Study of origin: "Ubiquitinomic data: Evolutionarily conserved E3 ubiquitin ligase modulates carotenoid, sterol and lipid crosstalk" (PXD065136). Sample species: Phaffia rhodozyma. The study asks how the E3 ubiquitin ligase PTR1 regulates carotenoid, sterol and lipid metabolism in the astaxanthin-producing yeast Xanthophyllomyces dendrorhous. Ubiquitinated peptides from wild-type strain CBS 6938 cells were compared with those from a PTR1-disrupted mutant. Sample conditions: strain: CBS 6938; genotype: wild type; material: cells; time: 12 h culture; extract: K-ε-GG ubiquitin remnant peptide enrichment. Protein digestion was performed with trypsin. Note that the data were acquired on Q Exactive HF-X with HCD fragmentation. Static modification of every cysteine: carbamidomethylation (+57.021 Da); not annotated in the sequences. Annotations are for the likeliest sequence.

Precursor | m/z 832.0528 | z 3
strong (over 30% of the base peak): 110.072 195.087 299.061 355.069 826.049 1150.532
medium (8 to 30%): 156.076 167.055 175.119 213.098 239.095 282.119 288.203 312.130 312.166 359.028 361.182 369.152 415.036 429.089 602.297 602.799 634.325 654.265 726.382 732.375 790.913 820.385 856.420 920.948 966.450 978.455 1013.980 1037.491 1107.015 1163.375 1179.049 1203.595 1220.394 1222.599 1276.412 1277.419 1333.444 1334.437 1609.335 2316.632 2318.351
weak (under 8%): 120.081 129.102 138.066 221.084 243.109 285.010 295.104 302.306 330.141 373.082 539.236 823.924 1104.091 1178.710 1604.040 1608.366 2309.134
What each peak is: 110.07 (imm. H); 175.12 (y(1)); 195.09 (b(2)); 282.12 (b(3)); 361.18 (y(3)); 539.24 (b(5)); 634.33 (y(12)^2+); 654.27 (b(6)); 726.38 (y(14)^2+); 790.91 (y(15)^2+); 826.05 (precursor-H2O^3+); 856.42 (y(16)^2+); 920.95 (y(17)^2+); 978.46 (y(18)^2+); 1013.98 (y(19)^2+); 1107.02 (y(20)^2+); 1150.53 (y(21)^2+); 1179.05 (y(22)^2+)
Plausible peptides:
#1 HGSWADEMEALPTAPASRPEGER (0.99)
Mods: none
Molecular formula: C105H160N32O37S
Monoisotopic mass: 2493.1343 Da
Precursor error: +0.9 ppm
Bond coverage: 12 of 22
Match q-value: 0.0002
Organism: Phaffia rhodozyma